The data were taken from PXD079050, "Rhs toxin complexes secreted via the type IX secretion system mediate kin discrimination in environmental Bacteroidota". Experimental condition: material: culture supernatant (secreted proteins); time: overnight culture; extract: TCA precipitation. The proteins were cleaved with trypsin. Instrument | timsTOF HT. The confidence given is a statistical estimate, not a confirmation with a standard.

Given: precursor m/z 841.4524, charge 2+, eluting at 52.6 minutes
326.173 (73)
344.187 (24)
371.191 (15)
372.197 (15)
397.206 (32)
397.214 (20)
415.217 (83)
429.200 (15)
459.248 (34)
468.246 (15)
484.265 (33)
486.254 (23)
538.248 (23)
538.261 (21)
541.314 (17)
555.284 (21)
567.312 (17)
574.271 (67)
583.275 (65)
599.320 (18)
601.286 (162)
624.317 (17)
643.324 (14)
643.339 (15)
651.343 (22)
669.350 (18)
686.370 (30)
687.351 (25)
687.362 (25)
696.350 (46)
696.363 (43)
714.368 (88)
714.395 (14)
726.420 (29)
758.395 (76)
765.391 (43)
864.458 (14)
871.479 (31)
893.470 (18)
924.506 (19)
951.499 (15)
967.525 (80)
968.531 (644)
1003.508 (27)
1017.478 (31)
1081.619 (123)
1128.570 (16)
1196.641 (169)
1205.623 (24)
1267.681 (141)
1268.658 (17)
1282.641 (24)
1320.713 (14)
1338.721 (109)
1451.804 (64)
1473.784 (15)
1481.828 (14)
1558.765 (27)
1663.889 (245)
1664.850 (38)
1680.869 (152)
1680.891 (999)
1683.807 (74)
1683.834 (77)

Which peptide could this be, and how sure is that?
ETLAADLPLAIDHFR (99%)

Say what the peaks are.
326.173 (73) b3-H2O
344.187 (24) b3
371.191 (15) LAAD internal
372.197 (15) n/a
397.206 (32) b4-H2O
397.214 (20) n/a
415.217 (83) b4
429.200 (15) n/a
459.248 (34) y3
468.246 (15) b5-H2O
484.265 (33) n/a
486.254 (23) b5
538.248 (23) n/a
538.261 (21) n/a
541.314 (17) y9^2
555.284 (21) n/a
567.312 (17) n/a
574.271 (67) y4
583.275 (65) b6-H2O
599.320 (18) n/a
601.286 (162) b6
624.317 (17) n/a
643.324 (14) n/a
643.339 (15) n/a
651.343 (22) n/a
669.350 (18) y5-H2O
686.370 (30) a7
687.351 (25) n/a
687.362 (25) y5
696.350 (46) b7-H2O
696.363 (43) n/a
714.368 (88) b7
714.395 (14) n/a
726.420 (29) n/a
758.395 (76) y6
765.391 (43) n/a
864.458 (14) n/a
871.479 (31) y7
893.470 (18) n/a
924.506 (19) b9
951.499 (15) y8-NH3
967.525 (80) n/a
968.531 (644) y8
1003.508 (27) n/a
1017.478 (31) n/a
1081.619 (123) y9
1128.570 (16) n/a
1196.641 (169) y10
1205.623 (24) n/a
1267.681 (141) y11
1268.658 (17) n/a
1282.641 (24) n/a
1320.713 (14) y12-H2O
1338.721 (109) y12
1451.804 (64) y13
1473.784 (15) n/a
1481.828 (14) n/a
1558.765 (27) n/a
1663.889 (245) n/a
1664.850 (38) n/a
1680.869 (152) n/a
1680.891 (999) n/a
1683.807 (74) n/a
1683.834 (77) n/a
Probable second peptide in the scan: DLTFNNIVNLNYNK/2 at m/z 841.43, with y4 538.261, y6 765.391, y7 864.458, y10 1205.623